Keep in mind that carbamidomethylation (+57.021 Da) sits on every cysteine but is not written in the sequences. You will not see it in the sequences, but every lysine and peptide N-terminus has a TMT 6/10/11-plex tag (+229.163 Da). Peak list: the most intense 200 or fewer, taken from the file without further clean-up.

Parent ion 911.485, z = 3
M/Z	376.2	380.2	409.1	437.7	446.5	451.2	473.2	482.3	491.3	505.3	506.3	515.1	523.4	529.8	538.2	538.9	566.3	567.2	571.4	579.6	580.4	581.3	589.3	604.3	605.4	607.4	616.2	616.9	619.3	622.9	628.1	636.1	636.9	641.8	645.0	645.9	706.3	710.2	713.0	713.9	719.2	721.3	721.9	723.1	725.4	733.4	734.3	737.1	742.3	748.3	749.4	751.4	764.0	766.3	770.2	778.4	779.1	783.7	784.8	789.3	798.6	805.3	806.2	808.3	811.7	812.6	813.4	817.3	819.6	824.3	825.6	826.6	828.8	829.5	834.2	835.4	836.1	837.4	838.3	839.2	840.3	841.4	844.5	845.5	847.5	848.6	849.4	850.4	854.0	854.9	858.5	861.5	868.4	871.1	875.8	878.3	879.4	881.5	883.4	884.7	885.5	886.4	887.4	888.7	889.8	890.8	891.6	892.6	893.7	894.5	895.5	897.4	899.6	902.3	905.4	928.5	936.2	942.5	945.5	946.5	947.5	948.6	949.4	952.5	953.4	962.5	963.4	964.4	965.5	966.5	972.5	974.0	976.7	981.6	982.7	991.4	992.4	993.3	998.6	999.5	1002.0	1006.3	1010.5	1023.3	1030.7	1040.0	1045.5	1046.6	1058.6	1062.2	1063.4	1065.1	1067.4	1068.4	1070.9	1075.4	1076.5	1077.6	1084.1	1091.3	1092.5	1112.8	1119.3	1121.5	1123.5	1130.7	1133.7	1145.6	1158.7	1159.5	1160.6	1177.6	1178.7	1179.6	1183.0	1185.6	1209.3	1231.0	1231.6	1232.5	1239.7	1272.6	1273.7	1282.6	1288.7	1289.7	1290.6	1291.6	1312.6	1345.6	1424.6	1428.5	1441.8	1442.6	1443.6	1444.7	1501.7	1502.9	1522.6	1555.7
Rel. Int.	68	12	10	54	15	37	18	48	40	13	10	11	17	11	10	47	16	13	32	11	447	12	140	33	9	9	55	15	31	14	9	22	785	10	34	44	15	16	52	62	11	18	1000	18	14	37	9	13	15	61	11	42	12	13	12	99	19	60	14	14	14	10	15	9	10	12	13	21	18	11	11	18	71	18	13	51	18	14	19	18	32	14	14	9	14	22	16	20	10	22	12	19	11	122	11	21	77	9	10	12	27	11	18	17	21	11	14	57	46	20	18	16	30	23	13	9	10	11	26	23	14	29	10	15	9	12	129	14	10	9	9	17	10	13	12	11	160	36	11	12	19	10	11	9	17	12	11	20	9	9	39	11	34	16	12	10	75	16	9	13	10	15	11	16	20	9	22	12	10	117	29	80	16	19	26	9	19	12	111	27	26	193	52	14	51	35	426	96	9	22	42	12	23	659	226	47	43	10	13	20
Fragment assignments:
m/z 376.2: y1
m/z 491.3: y2
m/z 604.3: y3
m/z 733.4: y4
m/z 992.4: y7
m/z 1063.4: y8
m/z 1231.6: y10
m/z 616.2: y10++
m/z 1288.7: y11
m/z 645.0: y11++
m/z 1345.6: y12
m/z 1442.6: y13
m/z 721.9: y13++
m/z 1555.7: y14
m/z 778.4: y14++
m/z 828.8: y15++
m/z 885.5: y16++
m/z 619.3: b3
m/z 748.3: b4
m/z 835.4: b5
m/z 963.4: b7
m/z 1076.5: b8
m/z 1177.6: b9
m/z 589.3: b9++
m/z 1290.6: b10
m/z 1501.7: b13
m/z 751.4: b13++
m/z 871.1: b16++
m/z 1424.6: y13-H2O
m/z 1159.5: b9-H2O
m/z 1272.6: b10-H2O
m/z 605.4: y3 isotope
m/z 734.3: y4 isotope
m/z 749.4: b4 isotope
m/z 964.4: b7 isotope
m/z 993.3: y7 isotope
m/z 1077.6: b8 isotope
m/z 1160.6: b9-H2O isotope
m/z 1178.7: b9 isotope
m/z 1232.5: y10 isotope
m/z 1273.7: b10-H2O isotope
m/z 1289.7: y11 isotope
m/z 1291.6: b10 isotope
m/z 1443.6: y13 isotope
Best hit: FELESGALTLPGGPAASGDELDK
Confidence: 99%
Modified residues: only the fixed ones
Formula: C115[13C]8H196N26[15N]2O41
Backbone bonds with an ion: 16 of 22
From protein: Histone-lysine N-methyltransferase 2D (KMT2D, O14686)
Measured neutral mass: 2731.433 Da
Residues whose order the peaks leave open: F1-L3, G6-A7, P14-A15, S17-D19

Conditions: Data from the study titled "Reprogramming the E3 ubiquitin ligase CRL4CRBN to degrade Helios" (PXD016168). Derived from Homo sapiens. The sample: run type: fraction series; strain: Jurkat; material: cells; health: T-cell acute lymphoblastic leukemia cell line; time: 4 hours; tmt channels: vehicle (DMSO) x3, ALV1 1 µM, ALV2 1 µM; fraction: 4. Cleavage enzyme: trypsin. Spectra were recorded on Orbitrap Fusion Lumos using CID fragmentation. Fragment m/z values are accurate only to about 0.5.